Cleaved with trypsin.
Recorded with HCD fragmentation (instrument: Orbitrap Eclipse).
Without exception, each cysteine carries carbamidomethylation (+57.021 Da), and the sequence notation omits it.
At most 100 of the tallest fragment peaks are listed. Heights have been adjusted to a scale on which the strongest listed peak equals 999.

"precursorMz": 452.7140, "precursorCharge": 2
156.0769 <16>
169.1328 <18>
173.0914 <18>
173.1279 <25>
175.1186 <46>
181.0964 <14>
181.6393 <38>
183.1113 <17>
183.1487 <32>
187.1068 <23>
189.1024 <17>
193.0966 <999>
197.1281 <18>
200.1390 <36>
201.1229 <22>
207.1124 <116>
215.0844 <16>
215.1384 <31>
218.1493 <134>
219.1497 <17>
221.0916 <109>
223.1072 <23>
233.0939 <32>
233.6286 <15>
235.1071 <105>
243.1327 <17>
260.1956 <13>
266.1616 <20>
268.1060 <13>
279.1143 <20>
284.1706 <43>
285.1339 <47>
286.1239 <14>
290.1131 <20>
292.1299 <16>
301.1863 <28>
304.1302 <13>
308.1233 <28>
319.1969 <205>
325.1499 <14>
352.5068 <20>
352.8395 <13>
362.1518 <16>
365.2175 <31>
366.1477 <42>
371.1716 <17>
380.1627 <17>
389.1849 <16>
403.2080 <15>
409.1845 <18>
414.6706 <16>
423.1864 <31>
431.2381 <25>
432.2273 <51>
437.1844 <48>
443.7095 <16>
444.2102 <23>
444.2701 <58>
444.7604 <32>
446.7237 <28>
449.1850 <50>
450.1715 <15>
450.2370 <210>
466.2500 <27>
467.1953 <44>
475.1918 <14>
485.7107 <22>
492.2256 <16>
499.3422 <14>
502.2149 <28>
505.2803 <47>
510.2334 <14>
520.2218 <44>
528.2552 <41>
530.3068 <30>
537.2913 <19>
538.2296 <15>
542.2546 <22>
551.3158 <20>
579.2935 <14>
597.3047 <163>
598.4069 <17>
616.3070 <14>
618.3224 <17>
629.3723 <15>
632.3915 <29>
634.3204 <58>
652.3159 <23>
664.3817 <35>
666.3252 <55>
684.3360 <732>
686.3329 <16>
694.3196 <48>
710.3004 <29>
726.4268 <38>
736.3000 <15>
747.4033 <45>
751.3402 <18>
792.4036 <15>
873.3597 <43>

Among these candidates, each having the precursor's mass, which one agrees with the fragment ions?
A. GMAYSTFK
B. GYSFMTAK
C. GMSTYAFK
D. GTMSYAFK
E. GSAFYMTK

GYSFMTAK, labeled B. In terms of matched b and y ions, the counts are 0 for A, 7 for B, 1 for C, 2 for D and 1 for E.

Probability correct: 99%
Peaks accounted for: 218.1493 (y2+); 319.1969 (y3+); 450.2370 (y4+); 597.3047 (y5+); 684.3360 (y6+); 221.0916 (b2+); 308.1233 (b3+); 200.1390 (y2-H2O+); 201.1229 (y2-NH3+); 301.1863 (y3-H2O+); 432.2273 (y4-H2O+); 579.2935 (y5-H2O+); 666.3252 (y6-H2O+); 290.1131 (b3-H2O+); 437.1844 (b4-H2O+); 193.0966 (a2+); 443.7095 (parent-H2O++); 173.0914 (int TA); 207.1124 (int SF-CO); 215.0844 (int MT-H2O); 233.0939 (int MT); 235.1071 (int SF); 279.1143 (int FM); 286.1239 (int MTA-H2O); 304.1302 (int MTA); 362.1518 (int FMT-H2O); 366.1477 (int SFM); 380.1627 (int FMT); 467.1953 (int SFMT)